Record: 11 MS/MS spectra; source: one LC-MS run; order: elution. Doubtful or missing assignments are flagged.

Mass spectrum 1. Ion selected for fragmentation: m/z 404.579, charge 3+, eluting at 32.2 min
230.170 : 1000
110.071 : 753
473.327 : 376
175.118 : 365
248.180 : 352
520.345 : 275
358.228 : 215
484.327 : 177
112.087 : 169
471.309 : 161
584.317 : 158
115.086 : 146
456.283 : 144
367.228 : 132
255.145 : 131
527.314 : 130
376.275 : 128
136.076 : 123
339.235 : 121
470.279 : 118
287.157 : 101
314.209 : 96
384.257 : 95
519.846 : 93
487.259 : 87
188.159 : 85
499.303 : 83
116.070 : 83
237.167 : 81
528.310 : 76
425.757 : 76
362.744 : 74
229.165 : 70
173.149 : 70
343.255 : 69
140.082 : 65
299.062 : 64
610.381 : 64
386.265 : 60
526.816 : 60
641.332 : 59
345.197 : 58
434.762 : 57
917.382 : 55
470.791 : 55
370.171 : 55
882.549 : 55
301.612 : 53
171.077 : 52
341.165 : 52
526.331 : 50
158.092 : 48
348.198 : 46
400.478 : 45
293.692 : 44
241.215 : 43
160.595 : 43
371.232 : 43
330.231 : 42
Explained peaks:
y1+ +R	175.118
y5+	487.259
y6+ +P	584.317
b1+ +[TMT6plex]-R	386.265
b4++ +VAA	314.209
b7++ +PGS	434.762
y1-NH3+	158.092
b4-NH3+	610.381
b7-H2O++	425.757
imm R-NH3	112.087
whole tag	230.170
Hits:
1) [TMT6plex]-RVAAPGSPAR via the M+1 peak, 70%

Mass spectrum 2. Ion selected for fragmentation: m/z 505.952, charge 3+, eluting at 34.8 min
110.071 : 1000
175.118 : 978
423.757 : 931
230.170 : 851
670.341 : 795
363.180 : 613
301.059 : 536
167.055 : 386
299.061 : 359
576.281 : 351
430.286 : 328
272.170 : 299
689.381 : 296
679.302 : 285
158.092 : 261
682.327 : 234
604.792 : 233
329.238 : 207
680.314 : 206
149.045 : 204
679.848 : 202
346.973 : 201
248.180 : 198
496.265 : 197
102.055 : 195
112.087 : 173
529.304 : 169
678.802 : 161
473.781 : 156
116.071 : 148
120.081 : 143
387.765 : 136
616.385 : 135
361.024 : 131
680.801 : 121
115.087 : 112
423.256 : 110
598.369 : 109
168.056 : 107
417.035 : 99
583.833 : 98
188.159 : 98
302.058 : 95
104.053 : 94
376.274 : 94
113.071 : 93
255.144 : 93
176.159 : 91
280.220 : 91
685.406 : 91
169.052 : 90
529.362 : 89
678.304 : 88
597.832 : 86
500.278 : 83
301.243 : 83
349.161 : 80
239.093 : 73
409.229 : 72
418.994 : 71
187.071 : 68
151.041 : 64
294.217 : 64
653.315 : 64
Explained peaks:
y1+ +R	175.118
y5+	670.341
b4++	423.757
b6++ +PN	529.304
b7++ +H	597.832
y1-NH3+	158.092
y5-NH3+	653.315
precursor-NH3+++	500.278
int PNH	349.161
imm H	110.071
imm R-NH3	112.087
imm F	120.081
whole tag	230.170
Hits:
1) [TMT6plex]-SGK[TMT6plex]DPNHFR, 95%

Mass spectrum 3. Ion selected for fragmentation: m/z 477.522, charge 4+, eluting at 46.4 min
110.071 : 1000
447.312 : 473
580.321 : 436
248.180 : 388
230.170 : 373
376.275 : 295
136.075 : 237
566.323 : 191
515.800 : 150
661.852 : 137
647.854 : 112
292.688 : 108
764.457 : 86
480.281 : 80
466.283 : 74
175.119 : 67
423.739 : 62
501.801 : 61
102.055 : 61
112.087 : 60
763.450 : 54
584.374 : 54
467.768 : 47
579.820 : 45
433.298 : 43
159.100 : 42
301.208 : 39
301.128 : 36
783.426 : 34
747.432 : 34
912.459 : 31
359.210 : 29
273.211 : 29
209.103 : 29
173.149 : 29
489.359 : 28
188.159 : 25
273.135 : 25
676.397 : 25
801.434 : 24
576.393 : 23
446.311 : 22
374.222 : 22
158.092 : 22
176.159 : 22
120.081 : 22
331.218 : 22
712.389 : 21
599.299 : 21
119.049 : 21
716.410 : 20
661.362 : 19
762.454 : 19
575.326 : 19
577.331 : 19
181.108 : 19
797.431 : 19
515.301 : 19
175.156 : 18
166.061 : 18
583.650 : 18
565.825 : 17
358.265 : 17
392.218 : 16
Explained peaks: no assignments
Hits: unidentified

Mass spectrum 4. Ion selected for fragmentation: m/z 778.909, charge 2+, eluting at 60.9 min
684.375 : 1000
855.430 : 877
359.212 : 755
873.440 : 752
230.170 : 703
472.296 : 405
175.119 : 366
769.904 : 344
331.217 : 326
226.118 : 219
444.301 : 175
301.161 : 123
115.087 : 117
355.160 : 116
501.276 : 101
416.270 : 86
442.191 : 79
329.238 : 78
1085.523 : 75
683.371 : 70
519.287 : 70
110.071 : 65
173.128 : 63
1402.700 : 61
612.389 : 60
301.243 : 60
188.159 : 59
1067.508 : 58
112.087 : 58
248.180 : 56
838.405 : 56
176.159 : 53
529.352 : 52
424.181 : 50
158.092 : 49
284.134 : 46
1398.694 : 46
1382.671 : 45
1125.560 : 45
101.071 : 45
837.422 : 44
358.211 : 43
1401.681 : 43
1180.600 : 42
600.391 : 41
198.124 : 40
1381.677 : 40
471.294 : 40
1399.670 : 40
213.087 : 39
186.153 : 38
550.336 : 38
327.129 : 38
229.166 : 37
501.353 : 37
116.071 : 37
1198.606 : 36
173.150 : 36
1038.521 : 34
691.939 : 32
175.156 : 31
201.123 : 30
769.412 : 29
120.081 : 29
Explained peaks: no assignments
Hits: unknown

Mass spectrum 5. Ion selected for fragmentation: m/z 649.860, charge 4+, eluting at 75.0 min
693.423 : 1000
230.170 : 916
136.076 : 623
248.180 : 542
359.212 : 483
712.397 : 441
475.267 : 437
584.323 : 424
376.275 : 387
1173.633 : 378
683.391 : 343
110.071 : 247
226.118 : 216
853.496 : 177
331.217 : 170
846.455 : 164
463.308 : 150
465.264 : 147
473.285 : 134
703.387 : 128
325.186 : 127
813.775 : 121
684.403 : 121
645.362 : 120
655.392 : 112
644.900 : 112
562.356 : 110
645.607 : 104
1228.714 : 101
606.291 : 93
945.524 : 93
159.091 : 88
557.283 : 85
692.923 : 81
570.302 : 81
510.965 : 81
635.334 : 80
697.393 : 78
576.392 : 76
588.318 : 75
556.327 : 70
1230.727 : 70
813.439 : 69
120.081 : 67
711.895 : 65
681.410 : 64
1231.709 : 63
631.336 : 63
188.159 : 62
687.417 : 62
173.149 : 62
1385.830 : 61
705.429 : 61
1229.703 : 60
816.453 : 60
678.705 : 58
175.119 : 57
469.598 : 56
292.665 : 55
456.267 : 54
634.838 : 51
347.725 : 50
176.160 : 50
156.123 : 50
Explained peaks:
y1+ +K[TMT6plex]	376.275
y2+ +S	463.308
y3+ +L	576.392
y4+ +E	705.429
y7++ +PK[TMT6plex]E	644.900
y8+ +P	1385.830
y8++	693.423
b1+ +[TMT6plex]-E	359.212
b2+ +P	456.267
b3+ +Q	584.323
b4+ +V	683.391
b5+ +Y	846.455
b6+ +V	945.524
y4-H2O+	687.417
a1+	331.217
a3+	556.327
a4+	655.392
precursor-H2O++++	645.362
precursor-NH3++++	645.607
int PQ	226.118
int PQV	325.186
int PPK[TMT6plex]E	681.410
imm Y	136.076
whole tag	230.170
Hits:
1) [TMT6plex]-EPQVYVLDPPK[TMT6plex]EELSK[TMT6plex] with a calcium ion in place of two protons (+37.947 Da) (unlocalised), 90%

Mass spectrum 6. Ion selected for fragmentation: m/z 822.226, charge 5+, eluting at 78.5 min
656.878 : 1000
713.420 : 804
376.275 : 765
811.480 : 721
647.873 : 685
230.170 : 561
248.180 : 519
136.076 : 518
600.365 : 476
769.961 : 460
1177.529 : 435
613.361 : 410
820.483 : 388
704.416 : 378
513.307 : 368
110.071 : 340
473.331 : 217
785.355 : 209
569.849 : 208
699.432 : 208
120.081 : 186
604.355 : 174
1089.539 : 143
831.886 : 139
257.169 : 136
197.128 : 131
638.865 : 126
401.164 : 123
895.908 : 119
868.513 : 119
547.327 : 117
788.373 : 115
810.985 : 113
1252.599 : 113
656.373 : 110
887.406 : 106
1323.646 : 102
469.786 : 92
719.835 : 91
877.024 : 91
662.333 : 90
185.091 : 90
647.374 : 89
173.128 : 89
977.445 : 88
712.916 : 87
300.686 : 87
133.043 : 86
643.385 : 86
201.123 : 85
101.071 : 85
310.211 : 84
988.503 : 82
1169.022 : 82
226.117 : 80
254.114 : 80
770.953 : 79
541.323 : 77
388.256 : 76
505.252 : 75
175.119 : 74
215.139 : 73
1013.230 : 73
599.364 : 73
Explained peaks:
y1+ +K[TMT6plex]	376.275
y2++ +H	257.169
y3+ +S	600.365
y3++	300.686
y4+ +V	699.432
y6+ +C[Carbamidomethyl]E	988.503
y7+ +T	1089.539
y8+ +Y	1252.599
y9+ +A	1323.646
y9++	662.333
y10++ +D	719.835
y11++ +H	788.373
y12++ +S	831.886
y13++ +Q	895.908
y14++ +Y	977.445
y18++	1177.529
y18+++	785.355
b3++ +[TMT6plex]-K[TMT6plex]ST	388.256
b4++ +Y	469.786
b5++ +S	513.307
b6++ +L	569.849
b7++ +S	613.361
b8++ +S	656.878
b9++ +I	713.420
b10++ +L	769.961
b11++ +T	820.483
b12++ +L	877.024
y13-NH3++	887.406
y18-NH3++	1169.022
b7-H2O++	604.355
b8-H2O++	647.873
b9-H2O++	704.416
b11-H2O++	811.480
b12-NH3++	868.513
int SL-CO	173.128
int PS	185.091
int LT-H2O	197.128
int SL	201.123
int LT	215.139
int PSSE	401.164
imm Q	101.071
imm H	110.071
imm C(cam)	133.043
imm Y	136.076
whole tag	230.170
Hits:
1) [TMT6plex]-K[TMT6plex]STYSLSSILTLPSSEYQSHDAYTC[Carbamidomethyl]EVSHK[TMT6plex] via the M+1 peak, 99%

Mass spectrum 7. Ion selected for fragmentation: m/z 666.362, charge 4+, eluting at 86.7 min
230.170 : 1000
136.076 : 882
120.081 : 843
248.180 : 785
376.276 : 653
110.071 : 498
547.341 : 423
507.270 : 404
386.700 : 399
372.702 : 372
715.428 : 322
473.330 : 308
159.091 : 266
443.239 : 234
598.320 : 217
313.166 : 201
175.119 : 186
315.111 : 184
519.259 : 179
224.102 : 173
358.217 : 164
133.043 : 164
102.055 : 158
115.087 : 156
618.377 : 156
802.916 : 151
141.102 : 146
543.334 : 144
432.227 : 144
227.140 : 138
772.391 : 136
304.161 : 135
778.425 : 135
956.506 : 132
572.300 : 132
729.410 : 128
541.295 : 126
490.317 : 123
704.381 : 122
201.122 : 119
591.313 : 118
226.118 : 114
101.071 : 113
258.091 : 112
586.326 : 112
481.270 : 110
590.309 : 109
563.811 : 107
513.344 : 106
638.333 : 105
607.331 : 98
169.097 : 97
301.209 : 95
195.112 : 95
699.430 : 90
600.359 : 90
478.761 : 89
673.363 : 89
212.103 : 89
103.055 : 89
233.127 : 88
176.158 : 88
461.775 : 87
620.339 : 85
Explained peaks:
y1+ +K[TMT6plex]	376.276
y2+ +N	490.317
y3+ +G	547.341
y4+ +A	618.377
y5+ +P	715.428
y5++	358.217
b3+ +[TMT6plex]-GGH	481.270
b5++ +SG	313.166
b6+ +F	772.391
b6++	386.700
b7++ +L	443.239
b8+ +A	956.506
b8++	478.761
b9++ +G	507.270
b10++ +L	563.811
b11++ +S	607.331
b14++ +YLD	802.916
b5-H2O++	304.161
b11-H2O++	598.320
int PA-CO	141.102
int PA	169.097
int LS	201.122
int NP	212.103
int PAG	226.118
imm H	110.071
imm F	120.081
imm Y	136.076
whole tag	230.170
Hits:
1) [TMT6plex]-GGHSGFLAGLSYLDLNNPAGNK[TMT6plex] via the M+2 peak, 95%

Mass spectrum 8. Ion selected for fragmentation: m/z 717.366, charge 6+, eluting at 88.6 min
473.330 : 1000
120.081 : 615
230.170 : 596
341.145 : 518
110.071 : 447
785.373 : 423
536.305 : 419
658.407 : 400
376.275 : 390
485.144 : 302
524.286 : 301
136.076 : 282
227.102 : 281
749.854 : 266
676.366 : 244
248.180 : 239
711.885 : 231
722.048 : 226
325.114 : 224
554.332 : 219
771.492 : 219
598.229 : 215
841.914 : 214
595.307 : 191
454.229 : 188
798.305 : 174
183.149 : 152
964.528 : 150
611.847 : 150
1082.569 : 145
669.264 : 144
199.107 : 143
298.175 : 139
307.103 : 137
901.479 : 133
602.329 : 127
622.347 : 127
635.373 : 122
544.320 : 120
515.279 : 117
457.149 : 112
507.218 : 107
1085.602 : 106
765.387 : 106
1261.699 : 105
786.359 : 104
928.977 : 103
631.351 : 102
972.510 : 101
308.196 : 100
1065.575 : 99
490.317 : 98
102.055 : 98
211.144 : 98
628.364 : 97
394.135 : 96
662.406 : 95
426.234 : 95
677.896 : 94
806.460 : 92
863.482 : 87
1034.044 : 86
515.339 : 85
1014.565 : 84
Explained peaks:
y1+ +K[TMT6plex]	376.275
y2+ +C[Carbamidomethyl]	536.305
y3+ +V	635.373
y5++ +K[TMT6plex]D	554.332
y6++ +D	611.847
y7++ +E	676.366
y8++ +A	711.885
y12++	928.977
y14++ +PL	1034.044
y15++ +P	1082.569
y15+++	722.048
b10++	749.854
b11++ +A	785.373
b12++ +I	841.914
int LPP	308.196
int PEN	341.145
int IPEN	454.229
int PPLTAD	595.307
int EDK[TMT6plex]	602.329
imm E	102.055
imm H	110.071
imm F	120.081
whole tag	230.170
Hits:
1) [TMT6plex]-SHC[Carbamidomethyl]IAEVEK[Succinyl]DAIPENLPPLTADFAEDK[TMT6plex]DVC[Carbamidomethyl]K[TMT6plex], 40%

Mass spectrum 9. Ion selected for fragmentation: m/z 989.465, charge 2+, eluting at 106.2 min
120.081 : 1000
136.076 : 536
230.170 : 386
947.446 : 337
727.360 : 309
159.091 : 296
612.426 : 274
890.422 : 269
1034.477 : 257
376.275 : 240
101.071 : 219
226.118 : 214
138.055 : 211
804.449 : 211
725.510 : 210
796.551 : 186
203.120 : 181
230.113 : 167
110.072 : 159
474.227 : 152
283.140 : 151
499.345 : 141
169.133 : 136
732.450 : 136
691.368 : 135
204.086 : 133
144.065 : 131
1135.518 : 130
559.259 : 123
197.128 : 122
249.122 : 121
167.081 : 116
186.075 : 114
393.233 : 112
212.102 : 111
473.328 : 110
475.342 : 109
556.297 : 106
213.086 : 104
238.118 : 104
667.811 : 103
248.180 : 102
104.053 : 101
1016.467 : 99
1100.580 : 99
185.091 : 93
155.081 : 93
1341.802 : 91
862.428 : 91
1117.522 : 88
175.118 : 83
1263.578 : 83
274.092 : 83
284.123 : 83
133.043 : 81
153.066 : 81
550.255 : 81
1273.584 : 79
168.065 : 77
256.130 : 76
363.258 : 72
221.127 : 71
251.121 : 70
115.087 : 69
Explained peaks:
b1+ +[TMT6plex]-Y	393.233
b2+ +Y	556.297
b5+ +GGG	727.360
b6+ +Y	890.422
b7+ +G	947.446
b8+ +S	1034.477
b9+ +T	1135.518
b10+ +Q	1263.578
b8-H2O+	1016.467
b9-H2O+	1117.522
a6+	862.428
imm Q	101.071
imm M	104.053
imm F	120.081
imm Y	136.076
whole tag	230.170
Hits:
1) [TMT6plex]-YYGGGYGSTQATFMVF, 99%

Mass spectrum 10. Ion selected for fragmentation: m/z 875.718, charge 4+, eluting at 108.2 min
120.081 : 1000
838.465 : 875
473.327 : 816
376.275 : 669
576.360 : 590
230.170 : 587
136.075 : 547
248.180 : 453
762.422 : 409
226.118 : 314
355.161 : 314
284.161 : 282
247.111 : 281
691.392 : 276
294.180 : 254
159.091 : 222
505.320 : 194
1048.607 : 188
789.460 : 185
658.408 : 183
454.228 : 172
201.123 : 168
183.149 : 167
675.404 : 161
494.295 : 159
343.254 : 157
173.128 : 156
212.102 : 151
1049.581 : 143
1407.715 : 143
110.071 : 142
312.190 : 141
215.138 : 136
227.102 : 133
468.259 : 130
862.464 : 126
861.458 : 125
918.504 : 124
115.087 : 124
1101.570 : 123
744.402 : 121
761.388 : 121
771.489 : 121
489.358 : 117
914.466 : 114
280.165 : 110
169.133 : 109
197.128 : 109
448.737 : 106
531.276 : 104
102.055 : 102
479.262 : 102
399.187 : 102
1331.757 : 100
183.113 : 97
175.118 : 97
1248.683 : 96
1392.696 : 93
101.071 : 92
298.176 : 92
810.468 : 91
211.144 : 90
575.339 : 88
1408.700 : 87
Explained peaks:
y1+ +K[TMT6plex]	376.275
y2+ +E	505.320
y3+ +A	576.360
y5+ +NV	789.460
y6+ +E	918.504
b1+ +[TMT6plex]-L	343.254
b4+ +FNS	691.392
b5+ +F	838.465
b7+ +PI	1048.607
y3-NH3++	280.165
y4-NH3+	658.408
b10-H2O+	1331.757
a5+	810.468
int PIT-H2O	294.180
int TVP	298.176
int PIT	312.190
int PQE	355.161
int VPQE	454.228
imm Q	101.071
imm E	102.055
imm F	120.081
whole tag	230.170
Hits:
1) [TMT6plex]-LFNSFPITVTVPQEVSSPNFM[Oxidation]ENVAEK[TMT6plex] via the M+1 peak, 50%
2) [TMT6plex]-LFNSFPITVTVP[Oxidation]QEVSSPNFMENVAEK[TMT6plex] via the M+1 peak, 30%
The doubt is over which residue is modified.

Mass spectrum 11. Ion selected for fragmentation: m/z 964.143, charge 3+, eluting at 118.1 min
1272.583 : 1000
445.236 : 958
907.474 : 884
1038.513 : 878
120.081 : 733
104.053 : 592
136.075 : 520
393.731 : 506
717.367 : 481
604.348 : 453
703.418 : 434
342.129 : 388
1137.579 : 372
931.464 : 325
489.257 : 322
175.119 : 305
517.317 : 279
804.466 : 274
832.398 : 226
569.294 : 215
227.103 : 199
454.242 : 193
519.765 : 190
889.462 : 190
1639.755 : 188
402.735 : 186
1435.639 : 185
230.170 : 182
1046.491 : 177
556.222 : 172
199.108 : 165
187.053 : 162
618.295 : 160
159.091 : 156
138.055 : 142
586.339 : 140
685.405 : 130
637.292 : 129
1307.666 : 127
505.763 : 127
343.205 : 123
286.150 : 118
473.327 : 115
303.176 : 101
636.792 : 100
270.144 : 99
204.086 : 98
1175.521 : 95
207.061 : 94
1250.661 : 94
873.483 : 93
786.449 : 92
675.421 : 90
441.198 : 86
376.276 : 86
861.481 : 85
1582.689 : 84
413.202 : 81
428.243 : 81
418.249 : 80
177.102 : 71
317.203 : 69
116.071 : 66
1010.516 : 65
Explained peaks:
y1+ +R	175.119
y2+ +Q	303.176
y3+ +W	489.257
y4+ +E	618.295
y5+ +V	717.367
b1+ +[TMT6plex]-S	317.203
b2+ +T	418.249
b3+ +V	517.317
b4+ +S	604.348
b5+ +V	703.418
b6+ +T	804.466
y2-NH3+	286.150
b4-H2O+	586.339
b5-H2O+	685.405
b6-H2O+	786.449
a5+	675.421
int PED	342.129
int PEDV	441.198
imm M	104.053
imm F	120.081
imm Y	136.075
imm W	159.091
whole tag	230.170
Hits:
1) [TMT6plex]-STVSVTC[Carbamidomethyl]MVTGFYPEDVAVEWQR, 75%

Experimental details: The sample analysed here came from Bos taurus. The study asks how the plasma proteome of dairy cows changes during the transition from late pregnancy to early lactation, and whether it differs between over-conditioned (high body condition score) and normal cows. Plasma from 5 cows per group at days -49, +7 and +21 relative to calving was measured by TMT 10plex quantitative proteomics, with a pooled internal standard in each plex. Experimental condition: strain: Holstein; material: blood plasma. The proteins underwent trypsin digestion. Tandem mass spectra were obtained on Q Exactive Plus.